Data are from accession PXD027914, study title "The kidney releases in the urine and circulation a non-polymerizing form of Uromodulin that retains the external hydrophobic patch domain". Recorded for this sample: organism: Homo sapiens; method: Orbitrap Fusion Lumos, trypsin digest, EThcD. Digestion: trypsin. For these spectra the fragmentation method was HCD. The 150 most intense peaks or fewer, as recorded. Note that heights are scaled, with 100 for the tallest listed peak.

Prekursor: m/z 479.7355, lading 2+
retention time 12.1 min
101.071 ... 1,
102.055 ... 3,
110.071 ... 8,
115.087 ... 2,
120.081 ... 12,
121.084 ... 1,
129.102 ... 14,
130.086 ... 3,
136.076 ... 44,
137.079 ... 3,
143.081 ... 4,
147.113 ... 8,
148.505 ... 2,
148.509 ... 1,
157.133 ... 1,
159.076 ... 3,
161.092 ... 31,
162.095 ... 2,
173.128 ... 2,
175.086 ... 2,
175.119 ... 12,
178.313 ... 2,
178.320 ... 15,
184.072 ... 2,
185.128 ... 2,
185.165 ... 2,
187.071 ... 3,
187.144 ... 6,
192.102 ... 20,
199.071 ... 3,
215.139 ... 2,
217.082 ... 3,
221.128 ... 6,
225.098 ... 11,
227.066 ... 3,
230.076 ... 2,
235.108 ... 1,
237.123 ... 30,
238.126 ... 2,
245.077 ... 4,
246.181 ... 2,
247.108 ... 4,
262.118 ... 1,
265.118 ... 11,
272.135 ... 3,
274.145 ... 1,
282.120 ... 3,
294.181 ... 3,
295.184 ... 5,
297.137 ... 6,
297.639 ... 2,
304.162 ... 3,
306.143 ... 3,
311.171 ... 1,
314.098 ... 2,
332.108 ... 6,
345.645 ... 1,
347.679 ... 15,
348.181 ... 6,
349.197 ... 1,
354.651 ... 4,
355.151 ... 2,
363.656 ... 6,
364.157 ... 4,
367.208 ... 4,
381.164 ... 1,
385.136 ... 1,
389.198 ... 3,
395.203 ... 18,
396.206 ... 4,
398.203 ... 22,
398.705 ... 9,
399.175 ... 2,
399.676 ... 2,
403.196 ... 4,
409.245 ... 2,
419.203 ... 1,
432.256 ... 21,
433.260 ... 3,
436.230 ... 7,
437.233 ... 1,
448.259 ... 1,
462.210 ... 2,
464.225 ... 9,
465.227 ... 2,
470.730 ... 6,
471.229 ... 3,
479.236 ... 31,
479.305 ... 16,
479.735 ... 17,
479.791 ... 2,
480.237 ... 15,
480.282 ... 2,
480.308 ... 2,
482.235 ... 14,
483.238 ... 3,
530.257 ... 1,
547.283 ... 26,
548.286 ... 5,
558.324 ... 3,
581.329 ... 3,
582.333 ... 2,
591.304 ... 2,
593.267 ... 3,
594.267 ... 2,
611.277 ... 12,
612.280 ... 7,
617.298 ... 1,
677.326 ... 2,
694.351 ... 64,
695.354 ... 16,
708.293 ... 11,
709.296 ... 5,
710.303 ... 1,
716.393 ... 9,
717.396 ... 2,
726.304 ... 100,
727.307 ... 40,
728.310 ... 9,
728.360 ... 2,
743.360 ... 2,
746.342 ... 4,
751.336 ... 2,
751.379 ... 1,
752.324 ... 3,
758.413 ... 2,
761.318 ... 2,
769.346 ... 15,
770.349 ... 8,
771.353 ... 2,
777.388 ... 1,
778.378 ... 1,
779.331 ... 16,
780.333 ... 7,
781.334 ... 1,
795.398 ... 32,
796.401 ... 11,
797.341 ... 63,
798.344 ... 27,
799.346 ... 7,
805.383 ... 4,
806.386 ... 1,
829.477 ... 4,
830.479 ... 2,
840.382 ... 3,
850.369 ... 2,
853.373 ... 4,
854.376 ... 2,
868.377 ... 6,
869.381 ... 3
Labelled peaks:
694.351	y(5)
136.076	Y immonium
795.398	y(6)
237.123	a(2)
547.283	y(4)
398.203	y(6)++
432.256	y(3)
479.735	parent++
695.354	y(5) M+1
347.679	y(5)++
480.237	parent++ M+1
175.119	y(1)
120.081	F immonium
265.118	b(2)
796.401	y(6) M+1
398.705	y(6)++ M+1
348.181	y(5)++ M+1
470.730	parent-H2O++
548.286	y(4) M+1
247.108	b(2)-H2O
304.162	y(2)
433.260	y(3) M+1
137.079	Y immonium M+1
389.198	y(6)-H2O++
102.055	E immonium
471.229	parent-H2O++ M+1
677.326	y(5)-NH3
238.126	a(2) M+1
274.145	y(4)++
530.257	y(4)-NH3
777.388	y(6)-H2O
778.378	y(6)-NH3
121.084	F immonium M+1
Top hit: YTFDKER (firm)
Formula: C43H63N11O14
Theoretical neutral mass: 957.4556 Da
Share of listed intensity explained: 35%
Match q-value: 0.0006
Observed mass: 957.456 Da
Order not shown by the fragments: none
Probably co-isolated: HSGLSEDAAA/2 at m/z 479.22, with y(2) 161.092, b(2) 225.098, b(3) 282.120, b(4) 395.203, b(5) 482.235, b(6) 611.277, b(7) 726.304, b(8) 797.341, b(9) 868.377